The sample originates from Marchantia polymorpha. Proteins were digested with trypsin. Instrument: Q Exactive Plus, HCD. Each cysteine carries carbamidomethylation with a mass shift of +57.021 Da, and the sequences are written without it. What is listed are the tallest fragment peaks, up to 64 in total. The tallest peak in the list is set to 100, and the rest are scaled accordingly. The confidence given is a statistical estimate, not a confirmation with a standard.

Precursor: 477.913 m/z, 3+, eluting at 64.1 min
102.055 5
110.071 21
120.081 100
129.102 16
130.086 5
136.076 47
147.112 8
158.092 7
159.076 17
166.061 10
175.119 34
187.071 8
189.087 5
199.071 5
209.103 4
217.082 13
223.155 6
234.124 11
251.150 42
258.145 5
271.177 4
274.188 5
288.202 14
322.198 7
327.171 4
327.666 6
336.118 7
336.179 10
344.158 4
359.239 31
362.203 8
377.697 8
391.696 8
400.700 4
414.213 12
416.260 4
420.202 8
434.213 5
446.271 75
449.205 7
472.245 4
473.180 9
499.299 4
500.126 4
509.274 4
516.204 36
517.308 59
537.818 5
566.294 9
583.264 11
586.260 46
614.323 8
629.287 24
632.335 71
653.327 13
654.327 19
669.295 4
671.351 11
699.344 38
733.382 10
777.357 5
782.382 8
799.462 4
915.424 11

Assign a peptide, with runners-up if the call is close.
LHYGDLTDASALR (0.99)

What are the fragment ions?
175.119 [y1], 288.202 [y2], 359.239 [y3], 446.271 [y4], 517.308 [y5], 632.335 [y6], 733.382 [y7], 251.150 [b2], 414.213 [b3], 586.260 [b5], 699.344 [b6], 400.700 [b7 2+], 915.424 [b8], 158.092 [y1-NH3], 271.177 [y2-NH3], 499.299 [y5-H2O], 614.323 [y6-H2O], 782.382 [b7-H2O], 391.696 [b7-H2O 2+], 449.205 [b8-H2O 2+], 223.155 [a2], 671.351 [a6], 159.076 [AS internal], 187.071 [DA internal], 189.087 [TD-CO internal], 199.071 [TD-H2O internal], 217.082 [TD internal], 336.118 [YGD internal], 473.180 [HYGD internal], 110.071 [immonium H], 136.076 [immonium Y]
Probably mixed in: ERDDIFSGFSQK, 3+, precursor 476.90. Ions: 147.112 [y1], 362.203 [y3], 509.274 [y4], 516.204 [b4], 566.294 [y5], 629.287 [b5], 653.327 [y6]